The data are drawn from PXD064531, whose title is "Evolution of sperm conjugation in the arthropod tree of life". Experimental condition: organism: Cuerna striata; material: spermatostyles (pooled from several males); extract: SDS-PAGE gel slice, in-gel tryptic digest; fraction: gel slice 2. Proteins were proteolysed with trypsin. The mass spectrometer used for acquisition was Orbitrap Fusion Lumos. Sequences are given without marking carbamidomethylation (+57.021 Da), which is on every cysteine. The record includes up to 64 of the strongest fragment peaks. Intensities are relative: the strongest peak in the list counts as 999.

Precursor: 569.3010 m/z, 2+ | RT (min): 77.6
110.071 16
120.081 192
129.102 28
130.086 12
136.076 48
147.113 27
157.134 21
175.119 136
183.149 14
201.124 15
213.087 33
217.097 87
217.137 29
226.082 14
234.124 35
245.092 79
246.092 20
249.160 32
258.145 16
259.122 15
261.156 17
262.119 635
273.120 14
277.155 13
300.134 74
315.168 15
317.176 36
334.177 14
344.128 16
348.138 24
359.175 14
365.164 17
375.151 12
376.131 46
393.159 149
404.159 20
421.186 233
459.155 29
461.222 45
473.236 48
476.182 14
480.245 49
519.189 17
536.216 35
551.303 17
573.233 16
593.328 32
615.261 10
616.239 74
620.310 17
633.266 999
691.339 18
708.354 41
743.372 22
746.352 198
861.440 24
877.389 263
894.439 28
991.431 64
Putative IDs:
#1 IYGIAFPDNK (confidence 90%)
Modified residues: none | Formula: C54H80N12O15 | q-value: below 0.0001 | Precursor neutral mass: 1136.587 Da | Residues whose order the peaks leave open: I1-Y2, P7-D8
Fragment ions: 120.081 imm. F | 473.236 y4 | 136.076 imm. Y | 249.160 a2 | 129.102 y1-H2O | 147.113 y1 | 861.440 y8 | 691.339 y6 | 261.156 y2 | 620.310 y5 | 334.177 b3 | 277.155 b2 | 130.086 y1-NH3
Another precursor seems to contribute: FNMIPDMDR/2 at m/z 569.75, with 175.119 y1 | 262.119 b2 | 393.159 b3 | 421.186 y3 | 536.216 y4 | 633.266 y5 | 746.352 y6 | 877.389 y7 | 991.431 y8